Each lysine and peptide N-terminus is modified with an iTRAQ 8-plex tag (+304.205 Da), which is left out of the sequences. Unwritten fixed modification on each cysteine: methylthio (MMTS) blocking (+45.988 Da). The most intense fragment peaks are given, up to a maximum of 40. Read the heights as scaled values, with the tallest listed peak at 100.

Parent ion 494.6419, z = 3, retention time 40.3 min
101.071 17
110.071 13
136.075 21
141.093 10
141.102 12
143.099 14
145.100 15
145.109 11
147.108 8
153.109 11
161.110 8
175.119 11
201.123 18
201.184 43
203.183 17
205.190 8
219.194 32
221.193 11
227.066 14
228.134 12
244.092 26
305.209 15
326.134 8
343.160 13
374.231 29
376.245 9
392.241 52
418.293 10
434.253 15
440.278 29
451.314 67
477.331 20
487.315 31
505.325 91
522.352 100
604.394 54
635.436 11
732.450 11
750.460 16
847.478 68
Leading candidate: SIVQDIAK (firm)
Modified residues: only the fixed ones | Elemental formula: C52[13C]14H116N16[15N]2O19 | Bond coverage: 7 of 7 | Neutral mass: 1480.904 Da
Interpreted peaks:
101.071 17 immonium Q
110.071 13 ?
136.075 21 ?
141.093 10 ?
141.102 12 ?
143.099 14 ?
145.100 15 ?
145.109 11 ?
147.108 8 ?
153.109 11 ?
161.110 8 ?
175.119 11 ?
201.123 18 ?
201.184 43 ?
203.183 17 ?
205.190 8 ?
219.194 32 ?
221.193 11 ?
227.066 14 ?
228.134 12 int. VQ
244.092 26 int. QD
305.209 15 whole tag
326.134 8 ?
343.160 13 int. VQD
374.231 29 ?
376.245 9 ?
392.241 52 b1
418.293 10 ?
434.253 15 ?
440.278 29 ?
451.314 67 y1
477.331 20 a2
487.315 31 b2-H2O
505.325 91 b2
522.352 100 y2
604.394 54 b3
635.436 11 y3
732.450 11 b4
750.460 16 y4
847.478 68 b5

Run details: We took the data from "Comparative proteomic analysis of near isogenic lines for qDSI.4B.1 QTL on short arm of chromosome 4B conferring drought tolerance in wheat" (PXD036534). Organism(s): Triticum aestivum. Sample details: strain: near-isogenic line pair qDSI.4B.1-8; material: flag leaf; time: 7 days after anthesis; fraction: 8. Protease: trypsin. What were the spectra measured on? Q Exactive HF.